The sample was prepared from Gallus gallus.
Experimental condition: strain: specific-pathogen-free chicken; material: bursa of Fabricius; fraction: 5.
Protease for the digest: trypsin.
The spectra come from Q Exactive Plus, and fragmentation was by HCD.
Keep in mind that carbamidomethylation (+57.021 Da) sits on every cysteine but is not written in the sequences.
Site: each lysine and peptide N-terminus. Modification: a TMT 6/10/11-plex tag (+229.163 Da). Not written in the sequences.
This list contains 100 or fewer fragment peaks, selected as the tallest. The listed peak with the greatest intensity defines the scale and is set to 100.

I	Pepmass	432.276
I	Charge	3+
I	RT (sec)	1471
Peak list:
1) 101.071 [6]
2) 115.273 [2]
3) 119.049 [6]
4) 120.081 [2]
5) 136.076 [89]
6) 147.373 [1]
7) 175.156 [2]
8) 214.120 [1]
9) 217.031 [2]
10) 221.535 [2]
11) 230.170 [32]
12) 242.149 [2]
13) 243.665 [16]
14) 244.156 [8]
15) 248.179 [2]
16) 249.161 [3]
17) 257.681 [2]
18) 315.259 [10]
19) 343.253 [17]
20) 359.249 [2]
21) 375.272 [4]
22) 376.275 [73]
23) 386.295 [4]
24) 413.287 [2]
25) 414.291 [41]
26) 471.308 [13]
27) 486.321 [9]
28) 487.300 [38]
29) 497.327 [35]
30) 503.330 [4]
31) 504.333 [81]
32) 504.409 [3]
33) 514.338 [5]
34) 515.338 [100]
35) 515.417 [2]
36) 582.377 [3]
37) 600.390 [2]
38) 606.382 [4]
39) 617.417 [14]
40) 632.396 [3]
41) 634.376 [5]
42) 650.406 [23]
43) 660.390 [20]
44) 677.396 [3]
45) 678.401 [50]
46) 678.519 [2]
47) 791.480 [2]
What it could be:
1) LATYLQK [0.99]
Matched intensity: 83% | Cleavages seen: 6 of 6 | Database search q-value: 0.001 | Stretches of unproven order: none
Fragment ions:
m/z 376.275: y1
m/z 504.333: y2
m/z 617.417: y3
m/z 343.253: b1
m/z 414.291: b2
m/z 515.338: b3
m/z 678.401: b4
m/z 791.480: b5
m/z 359.249: y1-NH3
m/z 486.321: y2-H2O
m/z 244.156: y2-NH3 2+
m/z 600.390: y3-NH3
m/z 497.327: b3-H2O
m/z 660.390: b4-H2O
m/z 315.259: a1
m/z 386.295: a2
m/z 650.406: a4
m/z 242.149: int(LQ)
m/z 101.071: immonium Q
m/z 136.076: immonium Y
m/z 230.170: intact tag